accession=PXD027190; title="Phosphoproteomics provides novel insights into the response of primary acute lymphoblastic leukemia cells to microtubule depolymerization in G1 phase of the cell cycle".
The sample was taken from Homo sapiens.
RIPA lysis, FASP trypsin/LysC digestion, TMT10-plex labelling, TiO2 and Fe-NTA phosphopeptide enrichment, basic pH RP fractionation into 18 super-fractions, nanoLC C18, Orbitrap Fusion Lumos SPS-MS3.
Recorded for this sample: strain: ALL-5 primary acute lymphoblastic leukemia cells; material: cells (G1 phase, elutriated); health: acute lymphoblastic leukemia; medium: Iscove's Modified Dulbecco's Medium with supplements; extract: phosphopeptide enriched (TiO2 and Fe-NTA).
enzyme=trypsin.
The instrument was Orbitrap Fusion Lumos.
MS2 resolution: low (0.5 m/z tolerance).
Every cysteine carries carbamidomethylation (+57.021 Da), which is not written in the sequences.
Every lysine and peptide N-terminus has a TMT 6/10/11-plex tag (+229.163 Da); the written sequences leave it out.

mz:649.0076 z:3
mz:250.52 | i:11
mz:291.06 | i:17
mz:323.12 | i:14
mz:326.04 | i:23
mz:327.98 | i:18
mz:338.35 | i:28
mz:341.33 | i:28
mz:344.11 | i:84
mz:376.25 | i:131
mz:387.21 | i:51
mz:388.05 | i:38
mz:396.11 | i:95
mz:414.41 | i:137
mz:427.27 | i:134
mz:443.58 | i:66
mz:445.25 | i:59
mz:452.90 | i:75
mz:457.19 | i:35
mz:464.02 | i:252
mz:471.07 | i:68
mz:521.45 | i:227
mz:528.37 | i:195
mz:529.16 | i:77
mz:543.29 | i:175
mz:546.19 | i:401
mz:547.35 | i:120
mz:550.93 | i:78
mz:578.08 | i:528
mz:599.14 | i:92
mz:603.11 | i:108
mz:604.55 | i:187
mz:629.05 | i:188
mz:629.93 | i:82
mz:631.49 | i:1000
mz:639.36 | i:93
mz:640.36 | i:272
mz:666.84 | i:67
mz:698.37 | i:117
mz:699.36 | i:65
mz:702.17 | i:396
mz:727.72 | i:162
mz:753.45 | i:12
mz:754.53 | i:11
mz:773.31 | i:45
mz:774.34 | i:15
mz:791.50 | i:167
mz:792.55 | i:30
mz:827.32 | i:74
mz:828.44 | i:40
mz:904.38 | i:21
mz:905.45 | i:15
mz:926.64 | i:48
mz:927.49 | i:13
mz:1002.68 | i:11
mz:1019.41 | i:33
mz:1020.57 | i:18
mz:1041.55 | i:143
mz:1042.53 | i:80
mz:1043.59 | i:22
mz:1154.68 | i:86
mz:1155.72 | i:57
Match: GNPTVEVDLFTS(+79.97)K
ID confidence: 98%
Monoisotopic mass: 1944.0011 Da
Error: -0.1 ppm
Matched intensity: 46%
Bond coverage: 7 of 12
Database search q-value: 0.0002
Protein match: Alpha-enolase (ENO1, P06733)
Protein positions: 16-28
Measured neutral mass: 1944.001 Da
Interpreted peaks: 376.25 (y1), 543.29 (y2), 791.50 (y4), 396.11 (y4²⁺), 904.38 (y5), 452.90 (y5²⁺), 1019.41 (y6), 698.37 (b5), 827.32 (b6), 414.41 (b6²⁺), 926.64 (b7), 464.02 (b7²⁺), 1041.55 (b8), 521.45 (b8²⁺), 1154.68 (b9), 578.08 (b9²⁺), 702.17 (b11²⁺), 445.25 (y2-H3PO4), 1020.57 (y7-H3PO4), 550.93 (y7-H2O²⁺), 699.36 (b5 13C), 792.55 (y4 13C), 828.44 (b6 13C), 905.45 (y5 13C), 927.49 (b7 13C), 1042.53 (b8 13C), 1155.72 (b9 13C)